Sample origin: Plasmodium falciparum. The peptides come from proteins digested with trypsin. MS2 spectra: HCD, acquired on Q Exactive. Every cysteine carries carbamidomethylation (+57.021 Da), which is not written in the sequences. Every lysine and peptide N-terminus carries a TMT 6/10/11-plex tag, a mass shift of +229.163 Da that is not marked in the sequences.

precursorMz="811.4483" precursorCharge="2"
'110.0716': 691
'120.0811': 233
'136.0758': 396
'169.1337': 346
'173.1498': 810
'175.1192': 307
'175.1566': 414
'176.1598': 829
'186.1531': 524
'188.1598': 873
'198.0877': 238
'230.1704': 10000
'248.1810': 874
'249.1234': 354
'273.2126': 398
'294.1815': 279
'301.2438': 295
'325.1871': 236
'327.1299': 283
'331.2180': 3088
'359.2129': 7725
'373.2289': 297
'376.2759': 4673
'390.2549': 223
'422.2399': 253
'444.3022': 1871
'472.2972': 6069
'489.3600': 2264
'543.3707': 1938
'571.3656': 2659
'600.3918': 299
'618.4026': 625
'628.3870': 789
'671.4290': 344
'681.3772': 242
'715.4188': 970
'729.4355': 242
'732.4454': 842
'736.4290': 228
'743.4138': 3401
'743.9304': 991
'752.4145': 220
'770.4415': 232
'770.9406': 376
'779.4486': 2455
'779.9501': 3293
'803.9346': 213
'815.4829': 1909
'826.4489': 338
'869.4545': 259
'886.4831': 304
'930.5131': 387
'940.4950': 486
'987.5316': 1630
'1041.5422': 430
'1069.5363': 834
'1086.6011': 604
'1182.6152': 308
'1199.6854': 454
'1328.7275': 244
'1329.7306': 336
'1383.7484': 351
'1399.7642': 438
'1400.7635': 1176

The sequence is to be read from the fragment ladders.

The neutral mass of the precursor (m/z 811.4483, 2+) is 1620.882 Da.

y fragments, read from the C-terminus, starting with one water and one proton (19.018):
y1 376.2759: +357.2581 = K(+229.16)
y2 489.3600: +113.0841 = L/I
y3 618.4026: +129.0426 = E
y4 732.4454: +114.0428 = N
MH+ - last y ion: 889.44 = a gap that this step does not resolve

The b-ion series, read from the N-terminus, with a start of 1.007 (one proton):
b1 359.2129: +358.2056 = E with the terminal +229.16
b2 472.2972: +113.0843 = L/I
b3 571.3656: +99.0684 = V
b4 628.3870: +57.0214 = G
b5 743.4138: +115.0268 = D

b 743.4138 plus y 732.4454 differs from the neutral mass plus two protons by 147.04 = M(+15.99)

Match: ELVGDM[Oxidation]NELK, calculated mass 1620.880 Da. The masses do not tell L from I, so that choice is not read from the ladders.

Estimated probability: 99%
Identified fragments: intact tag at 230.1704; a1 at 331.2180; b1 at 359.2129; y1 at 376.2759; a2 at 444.3022; b2 at 472.2972; y2 at 489.3600; a3 at 543.3707; b3 at 571.3656; y3-H2O at 600.3918; y3 at 618.4026; b4 at 628.3870; y4-NH3 at 715.4188; y4 at 732.4454; b5 at 743.4138; parent-CH4SO^2 at 779.4486; parent-CH4SO^2 13C at 779.9501; y5-CH4SO at 815.4829; b6-CH4SO at 826.4489; y6-CH4SO at 930.5131; b7-CH4SO at 940.4950; y7-CH4SO at 987.5316; b8-CH4SO at 1069.5363; y8-CH4SO at 1086.6011; b9-CH4SO at 1182.6152; y9-CH4SO at 1199.6854